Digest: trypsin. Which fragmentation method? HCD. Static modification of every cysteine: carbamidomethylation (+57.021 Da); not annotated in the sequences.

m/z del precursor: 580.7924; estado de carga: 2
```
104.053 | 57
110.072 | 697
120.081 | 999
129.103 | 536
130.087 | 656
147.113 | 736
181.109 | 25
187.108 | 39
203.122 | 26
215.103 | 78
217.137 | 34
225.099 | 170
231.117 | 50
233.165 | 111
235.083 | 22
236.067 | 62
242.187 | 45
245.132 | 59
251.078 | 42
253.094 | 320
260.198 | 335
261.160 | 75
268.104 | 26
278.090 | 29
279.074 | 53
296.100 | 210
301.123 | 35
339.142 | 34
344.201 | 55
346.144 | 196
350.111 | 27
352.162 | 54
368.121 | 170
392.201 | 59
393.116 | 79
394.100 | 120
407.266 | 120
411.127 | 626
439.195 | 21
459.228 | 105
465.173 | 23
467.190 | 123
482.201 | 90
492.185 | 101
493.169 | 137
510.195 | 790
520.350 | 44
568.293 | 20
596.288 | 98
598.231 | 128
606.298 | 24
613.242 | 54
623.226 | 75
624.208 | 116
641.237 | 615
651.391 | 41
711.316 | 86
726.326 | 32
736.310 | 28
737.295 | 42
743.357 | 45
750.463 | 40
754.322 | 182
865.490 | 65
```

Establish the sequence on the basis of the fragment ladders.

With a charge of 2+, the precursor at m/z 580.7924 amounts to 1159.570 Da as a neutral molecule.

In the y series, reading runs from the C-terminus and begins at water plus a proton (19.018):
y1 147.113: +128.095 = K
y2 260.198: +113.085 = L/I
y3 407.266: +147.068 = F
y4 520.350: +113.084 = L/I
y5 651.391: +131.041 = M
y6 750.463: +99.072 = V
y7 865.490: +115.027 = D
Taking the last y ion from MH+ leaves 295.09 = residues not identified by this step

b series, reading in from the N-terminus, initial value a proton (1.007):
b? 296.100: +295.093 = residues not identified by this step
b? 411.127: +115.027 = D
b? 510.195: +99.068 = V
b? 641.237: +131.042 = M
b? 754.322: +113.085 = L/I
Final b -> MH+ less water: 388.24 = residues not identified by this step

Together the steps give (295.093 Da)DVMLFLK, with each open stretch written as its mass. L stands for leucine or isoleucine, which have the same mass.

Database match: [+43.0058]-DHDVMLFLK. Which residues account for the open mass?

Gap 295.093 -> [+43.0058]-DH (295.092)
The whole peptide comes to 1159.570 Da, against 1159.570 measured.

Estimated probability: 0.99
Labelled peaks: imm M at 104.053; imm H at 110.072; imm F at 120.081; y1-H2O at 129.103; y1-NH3 at 130.087; y1 at 147.113; internal-DV-CO at 187.108; internal-VM-CO at 203.122; internal-DV at 215.103; internal-ML-CO at 217.137; internal-HD-CO at 225.099; internal-VM at 231.117; internal-LF-CO at 233.165; y2-H2O at 242.187; internal-ML at 245.132; internal-HD at 253.094; y2 at 260.198; internal-LF at 261.160; a2 at 268.104; b2-H2O at 278.090; b2 at 296.100; internal-VML at 344.201; internal-DVM at 346.144; internal-HDV at 352.162; internal-MLF at 392.201; b3-H2O at 393.116; y3 at 407.266; b3 at 411.127; internal-DVML at 459.228; a4 at 482.201; b4-H2O at 492.185; b4 at 510.195; y4 at 520.350; a5 at 613.242; b5-H2O at 623.226; b5 at 641.237; y5 at 651.391; a6 at 726.326; b6-H2O at 736.310; y6 at 750.463; b6 at 754.322; y7 at 865.490